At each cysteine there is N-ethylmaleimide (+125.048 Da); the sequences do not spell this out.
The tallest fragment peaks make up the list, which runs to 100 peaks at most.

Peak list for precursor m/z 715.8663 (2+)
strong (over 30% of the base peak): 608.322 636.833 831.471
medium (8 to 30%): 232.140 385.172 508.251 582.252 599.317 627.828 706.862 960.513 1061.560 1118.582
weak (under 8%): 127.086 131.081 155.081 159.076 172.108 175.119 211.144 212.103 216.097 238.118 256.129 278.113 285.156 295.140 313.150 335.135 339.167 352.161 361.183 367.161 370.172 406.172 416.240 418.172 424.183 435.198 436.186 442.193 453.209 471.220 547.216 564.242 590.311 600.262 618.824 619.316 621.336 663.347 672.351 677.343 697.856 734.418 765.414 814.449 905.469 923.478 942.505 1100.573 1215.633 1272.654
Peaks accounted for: 831.47: y7, 608.32: y11^2+, 636.83: y12^2+, 960.51: y8, 508.25: y4, 1118.58: y10, 627.83: y12-H2O^2+, 1061.56: y9, 706.86: p-H2O^2+, 599.32: y11-H2O^2+, 582.25: b7-H2O, 232.14: y2, 385.17: internal PGTE, 1215.63: y11, 621.34: y5, 600.26: b7, 1272.65: y12, 361.18: y3, 295.14: b4-H2O, 238.12: internal PGT-H2O, 453.21: b6-H2O, 313.15: b4, 155.08: internal GP, 131.08: a2, 734.42: y6, 127.09: internal GP-CO, 159.08: b2, 216.10: b3, 256.13: internal PGT, 352.16: b5-H2O, 416.24: y7^2+, 212.10: internal GPG, 942.51: y8-H2O, 923.48: b10, 471.22: b6, 370.17: b5, 1100.57: y10-H2O, 905.47: b10-H2O, 211.14: internal PL, 285.16: a4, 663.35: y13-H2O^2+, 814.45: y7-NH3, 175.12: y1, 672.35: y13^2+
Suggested sequence: SAGPGTEPLIFEGR
Posterior probability: 0.50
Alternative assignments: SAGPGTEPIIFEGR [0.50]
The sequence fits with Ile and with Leu.
Neutral mass: 1429.718 Da

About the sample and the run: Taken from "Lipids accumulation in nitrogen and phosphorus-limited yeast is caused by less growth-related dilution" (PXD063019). The study's record names Yarrowia lipolytica and Rhodotorula toruloides. Experimental condition: strain: IFO0880; material: cells; method: label-free data-dependent acquisition, Orbitrap Fusion Lumos. Cleavage enzyme: trypsin. Fragmentation was carried out by HCD.